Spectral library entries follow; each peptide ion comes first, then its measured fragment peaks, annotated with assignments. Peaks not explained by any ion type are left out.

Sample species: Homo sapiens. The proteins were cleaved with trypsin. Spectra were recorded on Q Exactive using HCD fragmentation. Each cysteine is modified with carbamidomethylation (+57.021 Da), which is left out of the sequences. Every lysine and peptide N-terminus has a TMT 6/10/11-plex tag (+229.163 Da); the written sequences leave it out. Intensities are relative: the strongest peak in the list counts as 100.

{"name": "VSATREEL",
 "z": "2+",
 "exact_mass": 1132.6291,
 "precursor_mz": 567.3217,
 "ms2": [[132.102,12,"y1"],[230.170,100,"intact tag"],[243.134,18,"y2-H2O"],[301.244,37,"a1"],[329.239,36,"b1"],[372.732,21,"b5²⁺"],[416.269,19,"b2"],[428.739,6,"b6-NH3²⁺"],[437.253,10,"b6²⁺"],[459.312,6,"a3"],[487.307,41,"b3"],[501.772,26,"b7²⁺"],[529.260,4,"y4-NH3"],[558.317,12,"precursor-H2O²⁺"],[570.344,5,"b4-H2O"],[588.357,30,"b4"],[718.376,4,"y6"],[727.428,41,"b5-NH3"],[805.405,50,"y7"],[856.472,38,"b6-NH3"],[985.514,5,"b7-NH3"]]}
Estimated confidence: very strong

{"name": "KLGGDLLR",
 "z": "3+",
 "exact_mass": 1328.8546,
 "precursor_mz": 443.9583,
 "ms2": [[157.108,1,"y1-H2O"],[158.092,8,"y1-NH3"],[175.119,36,"y1"],[230.170,34,"intact tag"],[271.176,2,"y2-NH3"],[288.202,1,"y2"],[294.217,5,"b1²⁺"],[343.161,4,"internal-LGGD"],[350.760,2,"b2²⁺"],[379.269,2,"b3²⁺"],[401.287,25,"y3"],[407.781,4,"b4²⁺"],[465.294,100,"b5²⁺"],[521.836,14,"b6²⁺"],[630.356,7,"y6"],[743.441,8,"y7"]]}
Estimated confidence: very strong